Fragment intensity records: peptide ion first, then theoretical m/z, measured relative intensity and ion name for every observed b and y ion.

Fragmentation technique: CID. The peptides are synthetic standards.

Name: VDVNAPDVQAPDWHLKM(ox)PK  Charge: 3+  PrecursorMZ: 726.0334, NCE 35
314.171, 2 [b3]
428.214, 2 [b4]
499.251, 10 [b5]
584.303, 2 [y9++]
619.821, 3 [y10++]
683.850, 2 [y11++]
733.385, 1 [y12++]
790.898, 2 [y13++]
839.424, 100 [y14++]
874.943, 22 [y15++]
931.965, 39 [y16++]
981.499, 19 [y17++]
1039.012, 6 [y18++]

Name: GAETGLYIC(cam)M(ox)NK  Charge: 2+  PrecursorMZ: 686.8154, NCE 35
258.108, 2 [b3]
261.156, 3 [y2]
359.156, 9 [b4]
408.191, 16 [y3]
416.178, 8 [b5]
422.688, 6 [y6++]
479.230, 1 [y7++]
507.741, 2 [y8++]
529.262, 44 [b6]
558.265, 15 [y9++]
568.222, 82 [y4]
622.786, 20 [y10++]
658.305, 16 [y11++]
681.306, 20 [y5]
692.325, 4 [b7]
805.409, 50 [b8]
844.369, 100 [y6]
957.453, 20 [y7]
965.440, 12 [b9]
1014.475, 35 [y8]
1112.475, 8 [b10]
1115.522, 15 [y9]
1226.518, 8 [b11]
1244.565, 2 [y10]

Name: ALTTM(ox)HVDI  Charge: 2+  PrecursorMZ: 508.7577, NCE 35
185.128, 18 [b2]
242.132, 4 [y4++]
247.129, 19 [y2]
286.176, 10 [b3]
346.197, 2 [y3]
366.173, 2 [y6++]
385.697, 4 [b7++]
387.224, 4 [b4]
416.697, 48 [y7++]
443.210, 65 [b8++]
473.239, 9 [y8++]
483.256, 6 [y4]
534.259, 3 [b5]
630.292, 11 [y5]
671.318, 3 [b6]
731.339, 26 [y6]
770.387, 35 [b7]
832.387, 100 [y7]
885.413, 32 [b8]

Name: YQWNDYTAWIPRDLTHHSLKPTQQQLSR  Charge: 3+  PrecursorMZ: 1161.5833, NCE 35
478.208, 2 [b3]
503.294, 2 [y4]
543.307, 1 [y9++]
592.251, 2 [b4]
599.849, 2 [y10++]
631.352, 3 [y5]
643.365, 2 [y11++]
707.278, 9 [b5]
711.894, 14 [y12++]
759.411, 2 [y6]
780.424, 6 [y13++]
797.875, 2 [b12++]
830.948, 3 [y14++]
855.389, 1 [b13++]
860.458, 3 [y7]
870.342, 4 [b6]
887.490, 30 [y15++]
911.931, 3 [b14++]
945.003, 6 [y16++]
957.511, 100 [y8]
962.455, 4 [b15++]
971.389, 2 [b7]
1023.054, 8 [y17++]
1030.984, 11 [b16++]
1042.427, 3 [b8]
1071.580, 83 [y18++]
1085.606, 36 [y9]
1099.514, 23 [b17++]
1128.122, 35 [y19++]
1143.030, 16 [b18++]
1198.690, 16 [y10]
1199.572, 29 [b19++]
1221.162, 23 [y20++]
1228.506, 4 [b9]
1256.680, 15 [y21++]
1263.619, 54 [b20++]
1285.722, 34 [y11]
1307.204, 25 [y22++]
1312.146, 1 [b21++]
1341.590, 8 [b10]
1362.670, 1 [b22++]
1388.736, 83 [y23++]
1422.781, 10 [y12]
1426.699, 5 [b23++]
1438.643, 3 [b11]
1446.249, 17 [y24++]
1490.728, 3 [b24++]
1503.271, 12 [y25++]
1554.757, 2 [b25++]
1559.840, 3 [y13]
1594.744, 4 [b12]
1596.310, 5 [y26++]
1709.771, 10 [b13]
1773.972, 3 [y15]
1822.855, 4 [b14]
1888.999, 1 [y16]
1923.902, 2 [b15]

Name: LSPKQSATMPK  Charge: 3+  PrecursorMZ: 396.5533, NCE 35
201.123, 14 [b2]
356.703, 2 [b7++]
476.254, 4 [y4]
494.268, 100 [y9++]
537.784, 4 [y10++]

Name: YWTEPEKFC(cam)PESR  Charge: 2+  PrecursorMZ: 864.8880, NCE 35
262.151, 6 [y2]
350.150, 10 [b2]
398.176, 2 [y6++]
451.198, 6 [b3]
462.224, 3 [y7++]
488.246, 10 [y4]
575.271, 22 [y9++]
580.240, 5 [b4]
621.268, 3 [b9++]
639.793, 4 [y10++]
648.277, 15 [y5]
677.293, 1 [b5]
690.317, 22 [y11++]
734.316, 3 [b11++]
777.832, 2 [b12++]
783.356, 14 [y12++]
795.345, 22 [y6]
806.336, 5 [b6]
923.440, 12 [y7]
1052.483, 3 [y8]
1081.499, 5 [b8]
1149.536, 100 [y9]
1241.530, 7 [b9]
1278.578, 9 [y10]
1379.626, 17 [y11]
1467.625, 11 [b11]

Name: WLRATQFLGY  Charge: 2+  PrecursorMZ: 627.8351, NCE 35
182.081, 8 [y1]
239.103, 32 [y2]
300.171, 5 [b2]
352.187, 15 [y3]
378.711, 2 [b6++]
452.245, 26 [b7++]
456.272, 13 [b3]
478.253, 4 [y8++]
499.255, 58 [y4]
508.787, 90 [b8++]
527.309, 10 [b4]
534.795, 6 [y9++]
537.298, 60 [b9++]
728.361, 6 [y6]
756.415, 52 [b6]
799.398, 7 [y7]
903.484, 65 [b7]
955.500, 19 [y8]
1016.568, 100 [b8]
1068.584, 2 [y9]
1073.589, 24 [b9]

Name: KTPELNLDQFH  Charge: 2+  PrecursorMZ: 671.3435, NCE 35
230.150, 8 [b2]
285.168, 3 [b5++]
303.145, 5 [y2]
330.161, 2 [y5++]
431.204, 8 [y3]
443.725, 5 [y7++]
456.245, 7 [b4]
508.246, 3 [y8++]
520.275, 2 [b9++]
546.231, 16 [y4]
556.772, 99 [y9++]
569.329, 12 [b5]
593.809, 9 [b10++]
607.296, 67 [y10++]
659.315, 25 [y5]
683.372, 3 [b6]
773.358, 23 [y6]
796.456, 8 [b7]
886.442, 20 [y7]
911.483, 25 [b8]
1015.484, 7 [y8]
1039.542, 11 [b9]
1112.537, 100 [y9]
1186.610, 32 [b10]
1213.585, 15 [y10]

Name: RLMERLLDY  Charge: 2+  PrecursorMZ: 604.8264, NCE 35
297.108, 1 [y2]
343.692, 3 [b5++]
400.234, 2 [b6++]
456.776, 6 [b7++]
514.289, 100 [b8++]
523.276, 52 [y4]
530.276, 4 [b4]
679.377, 3 [y5]
939.460, 2 [y7]
1052.544, 2 [y8]

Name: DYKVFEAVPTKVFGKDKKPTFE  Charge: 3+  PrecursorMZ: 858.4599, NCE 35
295.129, 1 [y2]
327.168, 1 [b5++]
407.193, 3 [b3]
493.229, 10 [y4]
506.261, 15 [b4]
525.285, 2 [y9++]
575.793, 2 [b10++]
598.819, 2 [y10++]
621.324, 4 [y5]
639.840, 2 [b11++]
653.329, 4 [b5]
689.374, 2 [b12++]
712.401, 1 [y12++]
749.419, 10 [y6]
762.925, 3 [y13++]
782.372, 6 [b6]
791.419, 1 [b14++]
811.451, 21 [y14++]
864.446, 2 [y7]
896.504, 21 [y16++]
912.980, 8 [b16++]
952.477, 9 [b8]
961.025, 12 [y17++]
977.028, 4 [b17++]
992.541, 4 [y8]
1034.559, 100 [y18++]
1041.075, 15 [b18++]
1049.530, 6 [b9]
1084.094, 25 [y19++]
1089.602, 2 [b19++]
1140.125, 3 [b20++]
1148.141, 2 [y20++]
1196.631, 6 [y10]
1213.660, 2 [b21++]
1278.673, 1 [b11]
1295.699, 2 [y11]
1621.895, 2 [y14]

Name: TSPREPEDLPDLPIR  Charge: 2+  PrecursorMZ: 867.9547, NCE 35
385.256, 3 [y3]
442.241, 2 [b4]
498.340, 96 [y4]
571.283, 5 [b5]
613.367, 3 [y5]
710.420, 6 [y6]
724.357, 2 [b13++]
773.915, 5 [y13++]
797.379, 7 [b7]
823.504, 93 [y7]
912.406, 100 [b8]
938.531, 5 [y8]
1025.490, 5 [b9]
1164.626, 13 [y10]
1237.570, 87 [b11]
1293.668, 3 [y11]
1350.654, 5 [b12]
1560.790, 2 [b14]

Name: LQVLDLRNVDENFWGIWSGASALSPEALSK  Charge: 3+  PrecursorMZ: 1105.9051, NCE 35
341.218, 2 [b3]
347.229, 3 [y3]
418.266, 7 [y4]
422.742, 2 [y8++]
454.302, 3 [b4]
458.261, 4 [y9++]
476.782, 2 [b8++]
501.777, 1 [y10++]
526.317, 2 [b9++]
565.806, 3 [y12++]
569.329, 3 [b5]
583.830, 3 [b10++]
609.322, 3 [y13++]
644.361, 61 [y6]
648.351, 4 [b11++]
682.413, 3 [b6]
702.362, 24 [y14++]
705.373, 2 [b12++]
731.393, 84 [y7]
758.904, 4 [y15++]
778.907, 27 [b13++]
787.415, 15 [y16++]
838.515, 11 [b7]
844.477, 59 [y8]
871.947, 18 [b14++]
880.454, 18 [y17++]
900.457, 39 [b15++]
915.515, 51 [y9]
952.557, 11 [b8]
953.989, 17 [y18++]
956.999, 65 [b16++]
1002.547, 73 [y10]
1011.010, 18 [y19++]
1050.039, 40 [b17++]
1051.626, 30 [b9]
1073.584, 48 [y11]
1075.531, 27 [y20++]
1093.555, 52 [b18++]
1122.066, 3 [b19++]
1130.605, 100 [y12]
1133.045, 30 [y21++]
1157.584, 47 [b20++]
1166.653, 15 [b10]
1182.579, 14 [y22++]
1201.100, 18 [b21++]
1217.637, 97 [y13]
1236.619, 42 [b22++]
1239.600, 18 [y23++]
1293.161, 39 [b23++]
1295.695, 24 [b11]
1317.651, 9 [y24++]
1336.677, 60 [b24++]
1374.193, 6 [y25++]
1385.203, 10 [b25++]
1403.717, 71 [y14]
1409.738, 12 [b12]
1431.707, 10 [y26++]
1449.725, 8 [b26++]
1485.243, 8 [b27++]
1488.249, 8 [y27++]
1516.801, 26 [y15]
1537.783, 18 [y28++]
1541.785, 34 [b28++]
1556.807, 16 [b13]
1573.822, 27 [y16]
1585.301, 19 [b29++]
1601.812, 1 [y29++]
1742.886, 16 [b14]
1759.901, 7 [y17]
1799.907, 7 [b15]
1912.992, 16 [b16]

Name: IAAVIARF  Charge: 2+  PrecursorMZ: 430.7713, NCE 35
166.086, 49 [y1]
185.128, 44 [b2]
256.166, 27 [b3]
303.192, 2 [y5++]
322.187, 8 [y2]
338.711, 10 [y6++]
348.232, 41 [b7++]
355.234, 47 [b4]
374.229, 8 [y7++]
393.224, 57 [y3]
468.318, 21 [b5]
506.309, 100 [y4]
539.355, 7 [b6]
605.377, 30 [y5]
676.414, 95 [y6]
695.456, 57 [b7]
747.451, 11 [y7]